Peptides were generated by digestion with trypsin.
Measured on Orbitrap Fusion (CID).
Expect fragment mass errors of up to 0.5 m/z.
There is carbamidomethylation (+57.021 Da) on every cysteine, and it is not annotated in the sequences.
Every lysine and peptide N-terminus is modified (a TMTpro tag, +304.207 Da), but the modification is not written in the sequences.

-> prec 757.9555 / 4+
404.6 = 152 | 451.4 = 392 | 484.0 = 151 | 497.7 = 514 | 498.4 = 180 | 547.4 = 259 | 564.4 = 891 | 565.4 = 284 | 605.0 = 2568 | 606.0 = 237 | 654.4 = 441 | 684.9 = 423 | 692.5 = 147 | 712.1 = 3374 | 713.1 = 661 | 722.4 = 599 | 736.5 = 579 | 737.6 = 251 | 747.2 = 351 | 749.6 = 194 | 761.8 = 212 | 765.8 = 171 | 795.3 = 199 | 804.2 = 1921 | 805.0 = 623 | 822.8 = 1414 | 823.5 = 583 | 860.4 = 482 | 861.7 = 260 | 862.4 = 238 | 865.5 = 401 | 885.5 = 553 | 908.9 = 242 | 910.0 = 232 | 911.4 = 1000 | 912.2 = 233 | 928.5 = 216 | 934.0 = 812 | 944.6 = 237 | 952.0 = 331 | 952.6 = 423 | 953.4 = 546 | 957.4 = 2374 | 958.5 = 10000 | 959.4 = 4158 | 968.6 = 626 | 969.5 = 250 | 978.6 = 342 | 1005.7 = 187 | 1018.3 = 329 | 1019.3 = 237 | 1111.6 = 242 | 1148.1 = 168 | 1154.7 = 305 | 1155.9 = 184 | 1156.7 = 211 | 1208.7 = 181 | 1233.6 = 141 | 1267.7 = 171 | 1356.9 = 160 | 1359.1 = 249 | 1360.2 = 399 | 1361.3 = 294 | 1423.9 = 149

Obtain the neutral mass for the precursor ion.
It is 3027.793 Da, since (m/z − 1.00728) × 4 gives that value.

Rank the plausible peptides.
1) AKGEVDVDVPKLEGDLK (confidence 99%)

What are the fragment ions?
y(1) 451.4, y(2) 564.4, y(2) iso1 565.4, b(6)(2+) 605.0, b(8)(2+) 712.1, y(4) 736.5, y(4) iso1 737.6, y(9)(2+) 804.2, b(15)(3+) 822.8, y(10)(2+) 861.7, y(11)(2+) 911.4, y(12)(2+) 968.6, y(6) 978.6, y(13)(2+) 1018.3

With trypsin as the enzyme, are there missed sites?
2 missed, following K2 and K11.